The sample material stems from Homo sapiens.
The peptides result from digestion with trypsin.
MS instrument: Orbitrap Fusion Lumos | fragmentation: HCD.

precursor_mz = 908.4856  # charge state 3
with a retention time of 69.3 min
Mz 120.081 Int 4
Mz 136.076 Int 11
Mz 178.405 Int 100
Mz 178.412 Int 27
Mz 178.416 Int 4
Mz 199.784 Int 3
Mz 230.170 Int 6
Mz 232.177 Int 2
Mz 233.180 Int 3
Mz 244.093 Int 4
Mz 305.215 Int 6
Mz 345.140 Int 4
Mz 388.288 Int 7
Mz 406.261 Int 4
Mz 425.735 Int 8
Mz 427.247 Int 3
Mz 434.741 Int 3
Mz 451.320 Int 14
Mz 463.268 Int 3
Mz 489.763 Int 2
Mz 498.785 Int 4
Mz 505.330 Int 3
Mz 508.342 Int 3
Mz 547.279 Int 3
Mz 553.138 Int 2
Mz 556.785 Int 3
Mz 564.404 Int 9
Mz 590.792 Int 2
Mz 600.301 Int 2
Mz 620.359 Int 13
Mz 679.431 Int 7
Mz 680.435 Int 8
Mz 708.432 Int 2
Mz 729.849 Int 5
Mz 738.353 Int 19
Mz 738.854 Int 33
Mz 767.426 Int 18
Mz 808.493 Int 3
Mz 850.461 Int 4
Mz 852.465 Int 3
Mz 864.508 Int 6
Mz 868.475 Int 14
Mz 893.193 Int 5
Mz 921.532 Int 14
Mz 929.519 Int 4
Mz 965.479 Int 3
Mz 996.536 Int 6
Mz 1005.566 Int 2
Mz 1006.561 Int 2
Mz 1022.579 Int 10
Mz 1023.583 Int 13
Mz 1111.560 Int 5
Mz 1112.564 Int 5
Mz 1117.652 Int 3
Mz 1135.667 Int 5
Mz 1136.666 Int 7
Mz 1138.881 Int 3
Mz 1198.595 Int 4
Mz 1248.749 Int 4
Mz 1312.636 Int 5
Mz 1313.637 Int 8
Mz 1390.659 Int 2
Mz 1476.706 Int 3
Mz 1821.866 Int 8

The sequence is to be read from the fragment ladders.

The 3+ precursor ion, m/z 908.4856, has neutral mass 2722.435 Da.

The y ladder begins at 19.018 (water plus a proton) and is read from the C-terminus:
y2 564.404: +545.386 = a mass that would fit K(+304.21) + L/I
y3 679.431: +115.027 = D
y5 864.508: +185.077 = a mass that would fit A + N, or G + Q
y6 921.532: +57.024 = G
y7 1022.579: +101.047 = T
y8 1135.667: +113.088 = L/I
y9 1248.749: +113.082 = L/I
Whole peptide (MH+) minus the last y ion: 1474.69 = an unresolved gap

Beginning at a proton (1.007), read the b ions from the N-terminus:
b1 406.261: +405.254 = T with the terminal +304.21
b2 505.330: +99.069 = V
b3 620.359: +115.029 = D
b4 767.426: +147.067 = F
b5 868.475: +101.049 = T
b6 996.536: +128.061 = Q
b7 1111.560: +115.024 = D
b8 1198.595: +87.035 = S
b9 1312.636: +114.041 = N

Given the precursor mass, the b ion at 1312.636 and the y ion at 1248.749 break bonds that are 163.06 apart: Y

Partial sequence: [+304.2071]-TVDFTQDSNYLLTG[185.077]D[545.386]. L is written for L/I.

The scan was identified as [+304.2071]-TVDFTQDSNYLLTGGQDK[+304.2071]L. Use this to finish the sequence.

185.077 = GQ (calculated 185.080)
545.386 = K[+304.2071]L (calculated 545.386)
The peptide's calculated mass is 2722.431 Da.

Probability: 99%
Peak identities: 767.426 [b4]; 921.532 [y6]; 868.475 [b5]; 620.359 [b3]; 136.076 [immonium Y]; 1022.579 [y7]; 564.404 [y2]; 1313.637 [b9 M+1]; 679.431 [y3]; 1136.666 [y8 M+1]; 864.508 [y5]; 305.215 [intact tag]; 996.536 [b6]; 1135.667 [y8]; 1112.564 [b7 M+1]; 1312.636 [b9]; 1111.560 [b7]; 406.261 [b1]; 120.081 [immonium F]; 1248.749 [y9]; 345.140 [int. TQD]; 1198.595 [b8]; 850.461 [b5-H2O]; 505.330 [b2]; 1117.652 [y8-H2O]